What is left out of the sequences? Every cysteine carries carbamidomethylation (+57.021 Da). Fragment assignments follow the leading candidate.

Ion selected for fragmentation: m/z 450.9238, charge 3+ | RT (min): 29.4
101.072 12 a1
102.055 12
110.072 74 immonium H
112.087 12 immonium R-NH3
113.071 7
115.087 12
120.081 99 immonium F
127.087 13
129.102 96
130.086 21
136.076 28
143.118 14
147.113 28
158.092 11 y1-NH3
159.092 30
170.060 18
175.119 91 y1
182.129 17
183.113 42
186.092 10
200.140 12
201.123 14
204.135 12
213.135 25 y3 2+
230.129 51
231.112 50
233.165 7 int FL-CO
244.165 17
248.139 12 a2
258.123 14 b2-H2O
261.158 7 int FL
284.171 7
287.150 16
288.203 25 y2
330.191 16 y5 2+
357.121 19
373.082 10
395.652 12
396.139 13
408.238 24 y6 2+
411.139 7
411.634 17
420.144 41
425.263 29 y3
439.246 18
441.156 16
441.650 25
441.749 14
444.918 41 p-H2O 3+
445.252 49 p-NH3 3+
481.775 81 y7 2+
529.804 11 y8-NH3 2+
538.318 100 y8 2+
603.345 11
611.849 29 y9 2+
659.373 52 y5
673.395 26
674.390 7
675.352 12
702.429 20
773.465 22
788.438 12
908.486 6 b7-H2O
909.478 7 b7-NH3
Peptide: QFLFRPHHIR
Confidence in the match: 0.99
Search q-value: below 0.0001
Protein: Ubiquitin-activating enzyme E1 C-terminal domain-containing protein (DPMN_103395, A0A9D4H8D5)
Protein positions: 465-474
Species: Dreissena polymorpha
Order not fixed by the main ion series: P6-H7

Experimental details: Sample species: Dreissena polymorpha. The protease used was trypsin. Acquired on Q Exactive.